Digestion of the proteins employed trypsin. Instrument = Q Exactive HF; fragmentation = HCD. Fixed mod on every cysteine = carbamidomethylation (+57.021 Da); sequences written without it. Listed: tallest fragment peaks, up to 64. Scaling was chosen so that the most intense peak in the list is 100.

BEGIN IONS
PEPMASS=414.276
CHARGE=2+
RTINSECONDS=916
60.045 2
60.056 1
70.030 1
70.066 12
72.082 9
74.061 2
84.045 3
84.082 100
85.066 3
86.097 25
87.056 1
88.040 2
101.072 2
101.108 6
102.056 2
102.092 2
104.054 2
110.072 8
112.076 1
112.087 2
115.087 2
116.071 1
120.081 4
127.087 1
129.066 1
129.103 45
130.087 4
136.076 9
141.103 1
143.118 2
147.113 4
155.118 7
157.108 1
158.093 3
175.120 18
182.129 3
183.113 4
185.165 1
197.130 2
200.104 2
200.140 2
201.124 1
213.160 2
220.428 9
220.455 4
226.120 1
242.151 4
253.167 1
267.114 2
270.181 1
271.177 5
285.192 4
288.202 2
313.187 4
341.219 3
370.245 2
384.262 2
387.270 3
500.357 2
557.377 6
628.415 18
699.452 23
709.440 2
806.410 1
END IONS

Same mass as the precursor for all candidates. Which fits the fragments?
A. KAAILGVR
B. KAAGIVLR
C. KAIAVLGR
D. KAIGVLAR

B fits best. Matched ions (b and y): 7 for A, 9 for B, 5 for C and 5 for D.

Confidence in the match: 99%
Identified fragments: y1 (175.12) | y2 (288.20) | y3 (387.27) | y4 (500.36) | y5 (557.38) | y6 (628.42) | y7 (699.45) | b2 (200.14) | b3 (271.18) | y1-H2O (157.11) | y1-NH3 (158.09) | y3-NH3 (370.25) | b2-H2O (182.13) | b2-NH3 (183.11) | b3-H2O (253.17) | a1 (101.11) | internal AAG (200.10) | internal AGI (242.15) | internal GIV (270.18) | internal AAGI (313.19) | internal AGIV (341.22) | imm V (72.08) | imm K-NH3 (84.08) | imm L/I (86.10) | imm R-NH3 (112.09)